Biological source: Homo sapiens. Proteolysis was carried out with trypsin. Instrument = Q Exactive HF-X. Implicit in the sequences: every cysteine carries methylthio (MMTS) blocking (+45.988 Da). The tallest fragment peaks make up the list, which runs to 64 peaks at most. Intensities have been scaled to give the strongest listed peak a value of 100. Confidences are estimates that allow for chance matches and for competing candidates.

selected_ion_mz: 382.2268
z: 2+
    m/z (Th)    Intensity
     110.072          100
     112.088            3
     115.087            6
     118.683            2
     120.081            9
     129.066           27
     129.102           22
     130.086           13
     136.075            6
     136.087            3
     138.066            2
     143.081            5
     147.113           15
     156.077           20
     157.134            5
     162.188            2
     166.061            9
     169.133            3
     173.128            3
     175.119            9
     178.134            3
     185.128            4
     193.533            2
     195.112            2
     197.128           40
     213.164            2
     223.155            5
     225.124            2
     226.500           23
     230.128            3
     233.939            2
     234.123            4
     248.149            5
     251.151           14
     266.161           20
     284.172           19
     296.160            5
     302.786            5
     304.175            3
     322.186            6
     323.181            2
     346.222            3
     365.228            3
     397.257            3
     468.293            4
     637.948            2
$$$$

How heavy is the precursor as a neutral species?
The calculation (m/z − 1.00728) × 2 returns 762.439 Da.

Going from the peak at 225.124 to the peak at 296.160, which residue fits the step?
The spacing comes out at 71.036. That corresponds to alanine (A), residue mass 71.037.

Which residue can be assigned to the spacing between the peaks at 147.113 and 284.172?
The difference is 137.059, which corresponds to histidine (H), residue mass 137.059.

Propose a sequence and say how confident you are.
(pyro)-QIAAIHK - near certain

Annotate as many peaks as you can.
mz,ion
147.113,y1+
284.172,y2+
397.257,y3+
468.293,y4+
225.124,b2+
296.160,b3+
129.102,y1-H2O+
130.086,y1-NH3+
266.161,y2-H2O+
197.128,a2+
115.087,internal-AA-CO
143.081,internal-AA
157.134,internal-IA-CO
185.128,internal-IA
223.155,internal-IH-CO
251.151,internal-IH
322.186,internal-AIH
110.072,immonium H

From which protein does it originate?
Structural maintenance of chromosomes protein 3 (SMC3, Q9UQE7), residues 412 to 418.

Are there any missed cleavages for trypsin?
Missed sites: 0.

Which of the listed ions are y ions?
y1, y2, y3 and y4.